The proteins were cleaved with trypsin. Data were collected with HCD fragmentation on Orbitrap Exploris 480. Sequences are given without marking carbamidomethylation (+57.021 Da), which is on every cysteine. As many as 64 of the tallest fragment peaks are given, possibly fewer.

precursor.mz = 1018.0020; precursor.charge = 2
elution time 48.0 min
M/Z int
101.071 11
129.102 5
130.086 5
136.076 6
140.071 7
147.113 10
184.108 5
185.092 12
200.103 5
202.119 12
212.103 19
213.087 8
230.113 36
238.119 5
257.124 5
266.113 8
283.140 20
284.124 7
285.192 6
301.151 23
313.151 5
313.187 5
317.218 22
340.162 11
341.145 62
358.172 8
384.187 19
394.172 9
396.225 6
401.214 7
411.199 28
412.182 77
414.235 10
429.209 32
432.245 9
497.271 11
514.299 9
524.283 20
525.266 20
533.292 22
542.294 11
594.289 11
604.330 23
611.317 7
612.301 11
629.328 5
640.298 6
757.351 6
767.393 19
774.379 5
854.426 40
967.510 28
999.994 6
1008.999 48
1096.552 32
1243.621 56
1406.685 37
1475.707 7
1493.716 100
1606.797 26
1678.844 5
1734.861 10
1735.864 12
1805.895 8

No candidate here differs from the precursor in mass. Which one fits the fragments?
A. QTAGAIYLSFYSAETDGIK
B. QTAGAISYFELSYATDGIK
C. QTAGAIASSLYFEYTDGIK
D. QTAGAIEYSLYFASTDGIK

B fits best. Totals of matched b and y ions: 13 for A, 21 for B, 13 for C and 13 for D.

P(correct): 0.99
Peak identities: y1 at 147.11 | y3 at 317.22 | y4 at 432.25 | y5 at 533.29 | y6 at 604.33 | y7 at 767.39 | y8 at 854.43 | y9 at 967.51 | y10 at 1096.55 | y11 at 1243.62 | y12 at 1406.69 | y13 at 1493.72 | y14 at 1606.80 | y16 at 1734.86 | y17 at 1805.90 | b2 at 230.11 | b3 at 301.15 | b4 at 358.17 | b5 at 429.21 | b6 at 542.29 | b7 at 629.33 | y1-H2O at 129.10 | y1-NH3 at 130.09 | y4-H2O at 414.24 | y13-H2O at 1475.71 | b2-H2O at 212.10 | b2-NH3 at 213.09 | b3-H2O at 283.14 | b3-NH3 at 284.12 | b4-H2O at 340.16 | b4-NH3 at 341.15 | b5-H2O at 411.20 | b5-NH3 at 412.18 | b6-H2O at 524.28 | b6-NH3 at 525.27 | b7-H2O at 611.32 | b7-NH3 at 612.30 | b8-H2O at 774.38 | a1 at 101.07 | a2 at 202.12 | a5 at 401.21 | a6 at 514.30 | prec-H2O^2+ at 1009.00 | internal AGA at 200.10 | internal AGAI at 313.19 | imm. Y at 136.08 | y16 iso1 at 1735.86